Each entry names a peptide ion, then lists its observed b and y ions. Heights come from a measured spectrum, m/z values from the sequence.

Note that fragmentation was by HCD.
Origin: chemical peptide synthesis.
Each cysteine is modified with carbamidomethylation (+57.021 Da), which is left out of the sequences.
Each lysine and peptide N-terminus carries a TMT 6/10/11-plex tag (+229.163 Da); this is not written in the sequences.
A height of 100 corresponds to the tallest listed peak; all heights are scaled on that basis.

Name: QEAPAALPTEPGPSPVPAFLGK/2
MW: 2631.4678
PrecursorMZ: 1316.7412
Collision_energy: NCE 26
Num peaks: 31
358.229 6 b(1)+
376.276 6 y(1)+
433.297 12 y(2)+
487.271 11 b(2)+
546.381 6 y(3)+
558.308 34 b(3)+
655.361 2 b(4)+
693.450 5 y(4)+
698.414 3 y(12)++
726.398 9 b(5)+
797.435 30 b(6)+
861.540 37 y(6)+
861.985 6 y(15)++
910.520 100 b(7)+
918.527 2 y(16)++
1007.572 1 b(8)+
1038.091 12 y(19)++
1057.661 8 y(8)+
1073.609 3 y(20)++
1108.620 5 b(9)+
1237.663 41 b(10)+
1241.745 5 y(10)+
1298.767 2 y(11)+
1334.715 1 b(11)+
1391.737 3 b(12)+
1395.820 39 y(12)+
1524.862 2 y(13)+
1575.822 2 b(14)+
1722.963 20 y(15)+
1771.943 4 b(16)+
1836.047 3 y(16)+

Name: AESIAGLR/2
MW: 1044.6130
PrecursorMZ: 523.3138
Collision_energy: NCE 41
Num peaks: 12
175.119 100 y(1)+
288.203 5 y(2)+
301.207 17 b(1)+
416.262 8 y(4)+
430.250 17 b(2)+
517.282 45 b(3)+
529.346 3 y(5)+
616.378 19 y(6)+
630.366 32 b(4)+
701.403 28 b(5)+
745.420 10 y(7)+
758.425 45 b(6)+

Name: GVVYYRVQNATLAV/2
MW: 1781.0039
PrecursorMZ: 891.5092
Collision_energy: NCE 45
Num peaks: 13
118.086 10 y(1)+
189.123 12 y(2)+
287.192 75 b(1)+
386.260 85 b(2)+
485.328 100 b(3)+
597.845 4 b(8)++
648.392 85 b(4)+
654.867 9 b(9)++
690.385 6 b(10)++
811.455 26 b(5)+
967.556 3 b(6)+
1297.690 5 y(11)+
1308.726 3 b(9)+

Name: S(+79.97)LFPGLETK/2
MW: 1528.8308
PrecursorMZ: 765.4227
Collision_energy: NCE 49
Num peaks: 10
376.276 100 y(1)+
397.169 55 b(1)+
477.323 94 y(2)+
606.366 36 y(3)+
657.321 6 b(3)+
719.450 14 y(4)+
776.472 23 y(5)+
873.524 57 y(6)+
1020.593 5 y(7)+
1133.677 3 y(8)+

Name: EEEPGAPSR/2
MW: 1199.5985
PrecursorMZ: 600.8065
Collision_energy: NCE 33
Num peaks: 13
175.119 26 y(1)+
359.204 25 y(3)+
421.704 2 y(8)++
430.241 3 y(4)+
487.262 3 y(5)+
488.255 22 b(2)+
584.315 100 y(6)+
617.298 87 b(3)+
713.358 16 y(7)+
714.351 7 b(4)+
771.372 12 b(5)+
842.409 65 b(6)+
1026.494 10 b(8)+

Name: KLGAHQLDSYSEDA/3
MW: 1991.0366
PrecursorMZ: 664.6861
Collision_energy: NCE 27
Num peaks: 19
205.082 89 y(2)+
294.218 2 b(1)++
334.124 12 y(3)+
350.760 2 b(2)++
414.789 9 b(4)++
421.157 16 y(4)+
483.318 54 b(5)++
547.348 79 b(6)++
584.220 4 y(5)+
587.428 4 b(1)+
603.890 56 b(7)++
661.403 100 b(8)++
704.919 72 b(9)++
786.451 49 b(10)++
828.571 2 b(4)+
829.967 30 b(11)++
894.488 33 b(12)++
952.002 7 b(13)++
965.630 2 b(5)+

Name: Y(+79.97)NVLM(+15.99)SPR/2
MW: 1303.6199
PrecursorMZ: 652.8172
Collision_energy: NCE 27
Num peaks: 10
175.119 35 y(1)+
272.172 100 y(2)+
359.204 63 y(3)+
473.200 21 b(1)+
506.239 30 y(4)+
587.243 17 b(2)+
686.311 38 b(3)+
799.395 56 b(4)+
946.431 42 b(5)+
1033.463 23 b(6)+

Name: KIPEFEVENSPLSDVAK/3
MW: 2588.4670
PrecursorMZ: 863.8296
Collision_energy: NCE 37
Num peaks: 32
294.218 6 b(1)++
350.760 12 b(2)++
376.276 29 y(1)+
447.313 42 y(2)+
463.807 27 b(4)++
479.792 7 y(7)++
537.342 17 b(5)++
546.381 35 y(3)+
587.428 26 b(1)+
601.863 100 b(6)++
651.397 41 b(7)++
661.408 20 y(4)+
700.512 27 b(2)+
715.918 50 b(8)++
748.440 45 y(5)+
772.940 30 b(9)++
816.456 13 b(10)++
861.524 13 y(6)+
921.524 1 b(12)++
926.608 7 b(4)+
958.577 42 y(7)+
1022.554 2 b(14)++
1045.609 10 y(8)+
1073.676 4 b(5)+
1159.652 6 y(9)+
1202.719 12 b(6)+
1288.695 4 y(10)+
1301.787 5 b(7)+
1387.763 2 y(11)+
1430.830 4 b(8)+
1544.872 3 b(9)+
1631.905 2 b(10)+

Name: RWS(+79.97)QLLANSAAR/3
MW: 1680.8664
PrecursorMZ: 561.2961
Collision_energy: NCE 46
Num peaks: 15
175.119 100 y(1)+
193.639 34 b(1)++
246.156 10 y(2)+
286.679 5 b(2)++
317.193 11 y(3)+
370.178 4 b(3)++
386.271 27 b(1)+
404.225 19 y(4)+
490.749 4 b(5)++
518.268 20 y(5)+
547.292 3 b(6)++
589.305 44 y(6)+
702.389 22 y(7)+
815.473 6 y(8)+
943.532 3 y(9)+

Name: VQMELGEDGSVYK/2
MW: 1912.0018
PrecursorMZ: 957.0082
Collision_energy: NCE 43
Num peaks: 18
329.239 85 b(1)+
376.276 57 y(1)+
457.297 100 b(2)+
539.339 51 y(2)+
588.338 42 b(3)+
638.407 13 y(3)+
717.380 69 b(4)+
725.440 5 y(4)+
782.461 40 y(5)+
830.464 18 b(5)+
887.486 15 b(6)+
897.488 10 y(6)+
1016.528 7 b(7)+
1083.552 12 y(8)+
1131.555 17 b(8)+
1188.577 4 b(9)+
1196.636 6 y(9)+
1275.609 7 b(10)+

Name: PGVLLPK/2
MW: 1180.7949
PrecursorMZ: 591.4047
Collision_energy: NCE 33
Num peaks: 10
376.276 10 y(1)+
384.244 10 b(2)+
473.328 100 y(2)+
483.313 38 b(3)+
586.413 30 y(3)+
596.397 44 b(4)+
699.497 25 y(4)+
709.481 51 b(5)+
798.565 4 y(5)+
855.586 5 y(6)+

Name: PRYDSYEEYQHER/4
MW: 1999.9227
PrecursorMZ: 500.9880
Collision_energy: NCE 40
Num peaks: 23
175.119 77 y(1)+
221.114 17 y(3)++
242.166 6 b(2)++
304.162 38 y(2)+
323.697 2 b(3)++
366.675 3 y(5)++
381.211 88 b(4)++
424.727 49 b(5)++
441.220 74 y(3)+
483.324 5 b(2)+
506.258 50 b(6)++
569.279 35 y(4)+
570.780 100 b(7)++
635.301 51 b(8)++
716.833 3 b(9)++
732.342 18 y(5)+
761.414 12 b(4)+
848.446 15 b(5)+
861.385 8 y(6)+
990.428 4 y(7)+
1011.510 10 b(6)+
1140.552 15 b(7)+
1269.595 10 b(8)+